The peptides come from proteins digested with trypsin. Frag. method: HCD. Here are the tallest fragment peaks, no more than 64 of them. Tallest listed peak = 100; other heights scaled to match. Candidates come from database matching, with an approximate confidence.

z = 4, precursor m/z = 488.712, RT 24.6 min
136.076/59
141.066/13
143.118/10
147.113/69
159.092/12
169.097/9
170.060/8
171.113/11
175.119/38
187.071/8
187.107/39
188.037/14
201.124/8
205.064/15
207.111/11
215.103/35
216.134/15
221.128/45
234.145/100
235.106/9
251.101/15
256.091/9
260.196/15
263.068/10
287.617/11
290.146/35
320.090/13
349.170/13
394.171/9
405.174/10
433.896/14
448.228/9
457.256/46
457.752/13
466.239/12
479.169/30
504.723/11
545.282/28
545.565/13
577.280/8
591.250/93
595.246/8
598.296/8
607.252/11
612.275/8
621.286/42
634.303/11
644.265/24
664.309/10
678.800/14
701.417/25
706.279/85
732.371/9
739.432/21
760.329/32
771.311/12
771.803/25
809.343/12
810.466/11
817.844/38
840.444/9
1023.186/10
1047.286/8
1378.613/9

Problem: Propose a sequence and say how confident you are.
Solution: {"LGM(ox)DYDGRPHC(cam)GLDDSK": 0.99}

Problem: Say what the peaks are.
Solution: 147.11: y1 | 234.15: y2 | 349.17: y3 | 577.28: y5 | 634.30: y6 | 621.29: y11(2+) | 678.80: y12(2+) | 760.33: y13(2+) | 817.84: y14(2+) | 545.57: y14(3+) | 171.11: b2 | 216.13: y2-H2O | 612.28: y11-H2O(2+) | 143.12: a2 | 320.09: internal GM(ox)D | 136.08: Y immonium

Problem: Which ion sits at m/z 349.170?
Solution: The peak at m/z 349.170 comes from y3, that is, the last 3 residues (DSK), charge 1+.